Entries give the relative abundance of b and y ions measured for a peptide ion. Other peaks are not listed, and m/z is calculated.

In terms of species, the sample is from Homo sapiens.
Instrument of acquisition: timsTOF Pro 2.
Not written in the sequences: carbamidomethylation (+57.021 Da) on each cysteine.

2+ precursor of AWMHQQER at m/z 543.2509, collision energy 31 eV
mz 258.12 intens 30 b2
mz 526.22 intens 46 b4
mz 560.28 intens 47 y4
mz 697.34 intens 100 y5
mz 828.38 intens 13 y6

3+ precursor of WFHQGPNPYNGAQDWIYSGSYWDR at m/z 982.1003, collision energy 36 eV
mz 476.23 intens 19 y3
mz 783.34 intens 81 y6
mz 852.38 intens 23 y14(2+)
mz 870.37 intens 72 y7
mz 1033.44 intens 100 y8
mz 1146.52 intens 47 y9

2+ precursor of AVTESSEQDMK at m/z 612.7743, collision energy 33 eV
mz 278.15 intens 72 y2
mz 393.18 intens 35 y3
mz 488.24 intens 29 b5
mz 521.24 intens 31 y4
mz 650.28 intens 57 y5
mz 737.31 intens 35 y6
mz 824.35 intens 100 y7
mz 953.39 intens 34 y8
mz 1054.44 intens 79 y9

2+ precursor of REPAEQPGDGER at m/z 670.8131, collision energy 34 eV
mz 286.15 intens 86 b2
mz 361.18 intens 100 y3
mz 454.24 intens 21 b4
mz 533.23 intens 54 y5
mz 583.28 intens 22 b5
mz 630.28 intens 18 y6
mz 711.34 intens 63 b6
mz 758.34 intens 22 y7
mz 980.44 intens 49 b9
mz 1055.48 intens 39 y10
mz 1166.51 intens 9 b11

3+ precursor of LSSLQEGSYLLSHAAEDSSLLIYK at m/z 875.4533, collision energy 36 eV
mz 288.16 intens 100 b3
mz 310.18 intens 71 y2
mz 401.24 intens 78 b4
mz 412.25 intens 80 y7(2+)
mz 423.26 intens 55 y3
mz 529.30 intens 32 b5
mz 536.34 intens 43 y4
mz 649.43 intens 35 y5
mz 658.34 intens 38 b6
mz 708.36 intens 43 b13(2+)
mz 715.36 intens 49 b7
mz 717.37 intens 55 y13(2+)
mz 773.91 intens 95 y14(2+)
mz 911.98 intens 94 y16(2+)
mz 955.50 intens 55 y17(2+)
mz 984.01 intens 34 y18(2+)
mz 1048.53 intens 74 y19(2+)
mz 1112.56 intens 89 y20(2+)
mz 1138.60 intens 35 y10
mz 1169.10 intens 38 y21(2+)

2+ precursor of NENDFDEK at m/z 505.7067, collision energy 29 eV
mz 276.16 intens 62 y2
mz 358.14 intens 82 b3
mz 391.18 intens 77 y3
mz 473.16 intens 50 b4
mz 538.25 intens 100 y4
mz 653.28 intens 64 y5
mz 767.32 intens 85 y6
mz 896.36 intens 38 y7

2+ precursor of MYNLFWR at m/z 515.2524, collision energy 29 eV
mz 295.11 intens 17 b2
mz 361.20 intens 18 y2
mz 409.15 intens 7 b3
mz 508.27 intens 31 y3
mz 621.35 intens 47 y4
mz 735.39 intens 100 y5
mz 898.46 intens 19 y6

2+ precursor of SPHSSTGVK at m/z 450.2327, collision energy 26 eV
mz 246.18 intens 70 y2
mz 322.15 intens 53 b3
mz 404.25 intens 37 y4
mz 491.28 intens 42 y5
mz 496.22 intens 34 b5
mz 578.31 intens 95 y6
mz 654.28 intens 86 b7
mz 715.37 intens 100 y7
mz 753.35 intens 14 b8
mz 812.43 intens 13 y8

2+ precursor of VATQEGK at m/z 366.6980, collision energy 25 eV
mz 204.13 intens 25 y2
mz 333.18 intens 60 y3
mz 461.24 intens 51 y4
mz 562.28 intens 92 y5
mz 633.32 intens 100 y6

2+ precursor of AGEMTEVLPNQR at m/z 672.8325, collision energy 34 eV
mz 258.11 intens 21 b3
mz 303.18 intens 19 y2
mz 389.15 intens 15 b4
mz 417.22 intens 18 y3
mz 490.20 intens 21 b5
mz 514.27 intens 100 y4
mz 619.24 intens 16 b6
mz 627.36 intens 46 y5
mz 718.31 intens 9 b7
mz 726.43 intens 28 y6
mz 831.39 intens 9 b8
mz 855.47 intens 30 y7
mz 956.52 intens 5 y8

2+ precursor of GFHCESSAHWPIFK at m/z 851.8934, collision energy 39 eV
mz 294.18 intens 33 y2
mz 342.16 intens 69 b3
mz 407.27 intens 36 y3
mz 502.19 intens 28 b4
mz 504.32 intens 100 y4
mz 631.23 intens 10 b5
mz 690.40 intens 41 y5
mz 718.26 intens 49 b6
mz 805.29 intens 23 b7
mz 827.46 intens 59 y6
mz 876.33 intens 14 b8
mz 898.49 intens 37 y7
mz 985.53 intens 22 y8
mz 1013.39 intens 10 b9
mz 1072.56 intens 60 y9
mz 1199.47 intens 51 b10

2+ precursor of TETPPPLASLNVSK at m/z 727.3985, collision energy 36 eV
mz 231.10 intens 100 b2
mz 234.14 intens 22 y2
mz 332.15 intens 72 b3
mz 429.20 intens 17 b4
mz 447.26 intens 59 y4
mz 526.25 intens 33 b5
mz 560.34 intens 44 y5
mz 647.37 intens 80 y6
mz 718.41 intens 83 y7
mz 736.39 intens 31 b7
mz 831.49 intens 43 y8
mz 928.55 intens 97 y9
mz 1025.60 intens 64 y10
mz 1122.65 intens 52 y11
mz 1223.70 intens 47 y12

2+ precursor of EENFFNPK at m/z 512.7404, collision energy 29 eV
mz 244.17 intens 34 y2
mz 259.09 intens 18 b2
mz 358.21 intens 100 y3
mz 373.14 intens 15 b3
mz 505.28 intens 91 y4
mz 520.20 intens 24 b4
mz 652.35 intens 84 y5
mz 667.27 intens 21 b5
mz 766.39 intens 39 y6
mz 895.43 intens 21 y7

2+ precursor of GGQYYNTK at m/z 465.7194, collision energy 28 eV
mz 248.16 intens 80 y2
mz 362.20 intens 76 y3
mz 525.27 intens 100 y4
mz 569.24 intens 65 b5
mz 688.33 intens 76 y5